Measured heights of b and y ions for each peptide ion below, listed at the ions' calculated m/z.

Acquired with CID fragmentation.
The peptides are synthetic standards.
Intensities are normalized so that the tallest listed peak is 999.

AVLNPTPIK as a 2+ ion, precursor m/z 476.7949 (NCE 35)
147.113 [30] "y1",
171.113 [260] "b2",
229.652 [20] "y4^2+",
284.197 [170] "b3",
357.250 [120] "y3",
391.742 [789] "y7^2+",
398.240 [320] "b4",
441.276 [40] "y8^2+",
458.297 [30] "y4",
555.350 [959] "y5",
596.340 [70] "b6",
669.393 [629] "y6",
782.477 [999] "y7",
806.477 [80] "b8"

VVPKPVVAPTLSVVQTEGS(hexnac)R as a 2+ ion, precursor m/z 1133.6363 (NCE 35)
424.292 [20] "b4",
521.345 [90] "b5",
522.252 [10] "y3",
620.413 [10] "b6",
719.481 [30] "b7",
752.342 [20] "y5",
790.519 [70] "b8",
873.468 [10] "y15^2+",
880.401 [20] "y6",
921.994 [20] "y16^2+",
979.469 [30] "y7",
986.042 [20] "y17^2+",
1034.568 [999] "y18^2+",
1078.537 [20] "y8",
1084.102 [20] "y19^2+",
1101.703 [20] "b11",
1165.570 [60] "y9",
1188.735 [30] "b12",
1278.654 [10] "y10",
1287.803 [20] "b13",
1379.701 [10] "y11",
1386.872 [10] "b14",
1476.754 [509] "y12",
1547.791 [260] "y13",
1646.859 [100] "y14",
1745.928 [20] "y15",
1842.981 [410] "y16"

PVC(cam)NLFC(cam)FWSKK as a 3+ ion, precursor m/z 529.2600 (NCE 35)
197.128 [40] "b2",
275.208 [30] "y2",
348.197 [30] "y5^2+",
357.159 [20] "b3",
362.240 [40] "y3",
428.213 [70] "y6^2+",
471.202 [60] "b4",
501.747 [80] "y7^2+",
548.319 [80] "y4",
558.289 [20] "y8^2+",
584.286 [160] "b5",
615.310 [60] "y9^2+",
695.388 [999] "y5",
720.334 [20] "b11^2+",
731.354 [50] "b6",
744.860 [290] "y11^2+",
855.418 [170] "y6",
891.385 [20] "b7",
1002.487 [30] "y7",
1038.454 [20] "b8"

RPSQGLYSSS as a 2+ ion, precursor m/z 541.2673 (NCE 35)
193.082 [150] "y2",
254.161 [233] "b2",
280.114 [150] "y3",
320.182 [27] "b6^2+",
341.193 [41] "b3",
401.714 [164] "b7^2+",
443.177 [356] "y4",
445.230 [342] "b8^2+",
469.252 [123] "b4",
488.746 [999] "b9^2+",
526.273 [55] "b5",
613.283 [55] "y6",
639.357 [684] "b6",
741.341 [27] "y7",
802.421 [890] "b7",
828.373 [164] "y8",
889.453 [547] "b8",
976.485 [68] "b9"

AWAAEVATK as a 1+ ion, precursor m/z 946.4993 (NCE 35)
319.198 [140] "y3",
329.161 [260] "b3",
400.198 [250] "b4",
418.266 [669] "y4",
529.241 [759] "b5",
547.309 [320] "y5",
618.346 [460] "y6",
628.309 [999] "b6",
689.383 [519] "y7",
699.346 [809] "b7",
800.394 [889] "b8",
875.462 [180] "y8"